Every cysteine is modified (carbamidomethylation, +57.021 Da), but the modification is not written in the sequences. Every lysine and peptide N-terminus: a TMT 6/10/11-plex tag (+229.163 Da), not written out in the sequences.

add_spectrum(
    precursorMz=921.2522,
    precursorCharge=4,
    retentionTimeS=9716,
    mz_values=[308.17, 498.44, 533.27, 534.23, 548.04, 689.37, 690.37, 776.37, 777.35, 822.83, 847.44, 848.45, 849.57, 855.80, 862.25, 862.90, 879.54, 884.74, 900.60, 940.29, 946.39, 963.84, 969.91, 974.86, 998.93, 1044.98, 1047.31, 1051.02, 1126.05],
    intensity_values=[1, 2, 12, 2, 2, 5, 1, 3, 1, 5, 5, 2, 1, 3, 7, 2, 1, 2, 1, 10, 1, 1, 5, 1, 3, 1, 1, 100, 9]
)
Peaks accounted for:
y2	308.17
y4	533.27
y4+i	534.23
y5	689.37
y5+i	690.37
y6	776.37
y6+i	777.35
y7	847.44
y7+i	848.45
b12^2	862.25
b27^3	1051.02
b29^3	1126.05
Best match: VETPLLLVVN(+0.98)GKPQGSSSQAVATVASRPQCE
Probability correct: 65%
Neutral mass: 3680.980 Da

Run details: The sample was taken from Homo sapiens. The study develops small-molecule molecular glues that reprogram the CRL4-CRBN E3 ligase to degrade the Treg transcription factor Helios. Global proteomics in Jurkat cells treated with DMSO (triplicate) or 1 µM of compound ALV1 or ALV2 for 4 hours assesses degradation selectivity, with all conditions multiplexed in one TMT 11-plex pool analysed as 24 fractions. Recorded for this sample: run type: fraction series; strain: Jurkat; material: cells; health: T-cell acute lymphoblastic leukemia cell line; time: 4 hours; tmt channels: vehicle (DMSO) x3, ALV1 1 µM, ALV2 1 µM; fraction: 23. Peptides were produced with trypsin as the protease. Recorded with CID fragmentation (instrument: Orbitrap Fusion Lumos). Expect fragment mass errors of up to 0.5 m/z.